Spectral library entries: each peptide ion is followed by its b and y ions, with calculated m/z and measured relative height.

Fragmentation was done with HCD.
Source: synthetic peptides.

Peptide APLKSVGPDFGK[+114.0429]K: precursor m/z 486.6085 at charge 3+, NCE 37
1176.637 | 5 y10
1048.542 | 29 y9
1012.546 | 1 b10
961.510 | 12 y8
865.478 | 6 b9
862.442 | 41 y7
805.420 | 47 y6
708.367 | 57 y5
693.891 | 2 y12++
653.398 | 28 b7
645.364 | 9 y11++
596.377 | 6 b6
593.341 | 97 y4
588.822 | 20 y10++
497.308 | 8 b5
446.272 | 100 y3
433.243 | 1 b9++
431.725 | 6 y7++
410.276 | 13 b4
403.214 | 34 y6++
389.251 | 76 y2
327.203 | 5 b7++
282.181 | 13 b3
195.129 | 1 y2++
169.097 | 47 b2
147.113 | 22 y1

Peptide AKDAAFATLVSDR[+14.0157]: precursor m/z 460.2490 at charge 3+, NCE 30
889.478 | 3 b9
776.394 | 12 b8
704.394 | 14 y6
675.346 | 18 b7
604.309 | 16 b6
603.346 | 33 y5
490.262 | 100 y4
457.241 | 8 b5
391.194 | 71 y3
386.203 | 6 b4
315.166 | 2 b3
304.162 | 3 y2
245.635 | 2 y4++
200.139 | 7 b2
189.135 | 28 y1

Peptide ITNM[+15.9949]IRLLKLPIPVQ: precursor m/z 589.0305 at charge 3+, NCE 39
1309.802 | 9 b11
1212.750 | 5 b10
1099.666 | 11 b9
971.571 | 9 b8
858.487 | 11 b7
826.500 | 2 y14++
794.513 | 8 y7
745.403 | 3 b6
711.947 | 1 b12++
655.405 | 6 b11++
606.878 | 4 b10++
553.334 | 4 y5
550.336 | 6 b9++
476.217 | 3 b4
456.282 | 2 y4
373.205 | 2 b6++
343.198 | 69 y3
329.182 | 3 b3
246.145 | 23 y2
215.139 | 14 b2
147.076 | 100 y1

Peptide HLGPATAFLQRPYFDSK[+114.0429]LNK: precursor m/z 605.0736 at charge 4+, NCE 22
920.989 | 25 y14++
885.470 | 100 y13++
857.939 | 9 b15++
818.437 | 9 y6
811.936 | 84 y12++
800.425 | 12 b14++
795.415 | 26 b8
755.394 | 75 y11++
726.891 | 16 b13++
723.048 | 10 y18+++
648.346 | 63 b7
648.011 | 6 y15+++
614.328 | 13 y14+++
596.833 | 9 b11++
590.649 | 46 y13+++
577.309 | 23 b6
572.295 | 5 b15+++
541.626 | 10 y12+++
476.262 | 16 b5
454.753 | 9 b9++
409.722 | 5 y6++
398.211 | 18 b8++
374.240 | 5 y3
352.208 | 5 y5++
324.677 | 9 b7++
289.158 | 8 b6++
261.156 | 7 y2
251.150 | 6 b2
147.113 | 4 y1

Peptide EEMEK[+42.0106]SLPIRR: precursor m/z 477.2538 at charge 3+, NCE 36
911.578 | 1 y7
741.473 | 7 y6
654.441 | 1 y5
650.856 | 10 y10++
586.334 | 84 y9++
541.357 | 23 y4
520.814 | 100 y8++
456.293 | 87 y7++
444.304 | 1 y3
371.240 | 56 y6++
331.220 | 1 y2
327.724 | 12 y5++
271.182 | 37 y4++
259.092 | 6 b2
175.119 | 39 y1

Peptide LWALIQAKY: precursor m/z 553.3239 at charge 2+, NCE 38
992.556 | 11 y8
806.477 | 66 y7
735.440 | 20 y6
622.356 | 33 y5
597.376 | 1 b5
509.272 | 34 y4
484.292 | 13 b4
381.213 | 47 y3
371.208 | 67 b3
310.176 | 73 y2
300.171 | 100 b2
182.081 | 5 y1

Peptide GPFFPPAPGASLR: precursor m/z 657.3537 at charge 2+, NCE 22
1159.626 | 2 y11
1012.557 | 5 y10
865.489 | 100 y9
768.436 | 15 y8
714.361 | 4 b7
600.346 | 5 y6
546.271 | 8 b5
506.782 | 9 y10++
449.218 | 36 b4
433.248 | 62 y9++
302.150 | 18 b3
155.081 | 2 b2

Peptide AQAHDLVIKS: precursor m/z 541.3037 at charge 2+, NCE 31
882.504 | 25 y8
848.462 | 82 b8
811.467 | 14 y7
735.378 | 100 b7
674.408 | 9 y6
636.310 | 32 b6
523.226 | 16 b5
505.785 | 5 y9++
446.297 | 4 y4
441.756 | 14 y8++
408.199 | 7 b4
406.237 | 4 y7++
347.229 | 11 y3
271.140 | 7 b3
234.145 | 59 y2
200.103 | 27 b2